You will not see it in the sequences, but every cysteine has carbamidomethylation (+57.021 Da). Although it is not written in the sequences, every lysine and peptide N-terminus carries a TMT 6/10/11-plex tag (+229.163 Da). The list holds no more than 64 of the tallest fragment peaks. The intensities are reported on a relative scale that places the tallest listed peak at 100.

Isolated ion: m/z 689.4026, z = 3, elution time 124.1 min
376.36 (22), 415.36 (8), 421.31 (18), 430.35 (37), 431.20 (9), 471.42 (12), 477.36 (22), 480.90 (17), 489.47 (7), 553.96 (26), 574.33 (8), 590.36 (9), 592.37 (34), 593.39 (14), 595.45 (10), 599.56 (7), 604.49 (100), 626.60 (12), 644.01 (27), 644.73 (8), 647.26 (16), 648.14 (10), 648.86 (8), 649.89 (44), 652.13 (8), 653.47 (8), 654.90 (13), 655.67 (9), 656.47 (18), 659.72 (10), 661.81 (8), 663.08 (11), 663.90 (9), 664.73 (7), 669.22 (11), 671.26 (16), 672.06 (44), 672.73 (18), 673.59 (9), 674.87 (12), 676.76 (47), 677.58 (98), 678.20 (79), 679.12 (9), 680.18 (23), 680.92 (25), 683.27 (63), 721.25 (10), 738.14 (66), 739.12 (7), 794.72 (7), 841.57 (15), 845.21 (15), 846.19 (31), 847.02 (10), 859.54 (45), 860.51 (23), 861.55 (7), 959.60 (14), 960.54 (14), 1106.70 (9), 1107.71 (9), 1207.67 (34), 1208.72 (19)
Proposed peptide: LFSVPSVFTPAVDTK [0.99]
Mods: only the fixed ones
Molecular formula: C92[13C]8H158N18[15N]2O26
Precursor error: -0.3 ppm
Explained intensity: 42%
Bond coverage: 7 of 14
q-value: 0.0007
Source protein: Cytoplasmic tRNA 2-thiolation protein 2 (CTU2, Q2VPK5)
Residues: 321-335
Species: Homo sapiens
Stretches of unproven order: L1-P5, S6-V7, P10-V12
Explained peaks: 604.49 -> b9(2+) | 738.14 -> b12(2+) | 859.54 -> y6 | 430.35 -> y6(2+) | 1207.67 -> b9 | 592.37 -> y3 | 846.19 -> b14(2+) | 644.01 -> b10-H2O(2+) | 553.96 -> b8(2+) | 376.36 -> y1 | 477.36 -> y2 | 1208.72 -> b9+i | 647.26 -> y10(2+) | 841.57 -> y6-H2O | 960.54 -> y7 | 959.60 -> b7 | 593.39 -> y3+i | 471.42 -> b7-H2O(2+) | 1107.71 -> y8 | 1106.70 -> b8 | 574.33 -> y3-H2O

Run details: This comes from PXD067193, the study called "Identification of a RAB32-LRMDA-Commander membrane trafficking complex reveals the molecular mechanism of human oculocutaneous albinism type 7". Taxon: Homo sapiens. Recorded for this sample: material: GFP-trap pulldown from cultured cells; treatment: GFP-trap pull-down; method: TMT 10plex, high-pH fractionated, SPS-MS3, Proteome Discoverer result file. Digestion enzyme: trypsin. The fragments were produced by CID. Fragment masses are of low resolution, good to about 0.5 m/z.